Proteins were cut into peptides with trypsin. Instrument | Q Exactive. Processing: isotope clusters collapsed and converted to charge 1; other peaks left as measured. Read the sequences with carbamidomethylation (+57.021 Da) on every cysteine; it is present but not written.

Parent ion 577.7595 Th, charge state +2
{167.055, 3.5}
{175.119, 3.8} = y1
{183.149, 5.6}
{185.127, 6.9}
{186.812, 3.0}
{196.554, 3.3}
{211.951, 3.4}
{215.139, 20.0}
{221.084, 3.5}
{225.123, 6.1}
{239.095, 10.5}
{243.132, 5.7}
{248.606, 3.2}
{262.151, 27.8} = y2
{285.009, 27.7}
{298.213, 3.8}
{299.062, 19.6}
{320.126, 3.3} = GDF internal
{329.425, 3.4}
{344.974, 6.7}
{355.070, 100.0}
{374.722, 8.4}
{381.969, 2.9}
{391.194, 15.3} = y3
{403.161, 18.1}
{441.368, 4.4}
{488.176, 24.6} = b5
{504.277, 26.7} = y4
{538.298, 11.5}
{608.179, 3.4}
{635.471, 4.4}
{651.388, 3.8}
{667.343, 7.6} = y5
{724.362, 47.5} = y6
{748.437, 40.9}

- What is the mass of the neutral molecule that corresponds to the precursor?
  1153.504 Da, which is the difference m/z − 1.00728 multiplied by 2.

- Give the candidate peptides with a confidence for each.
  1. (pyro)-QGDFGYLESR (prob. 99%)

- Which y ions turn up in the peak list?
  y1, y2, y3, y4, y5 and y6.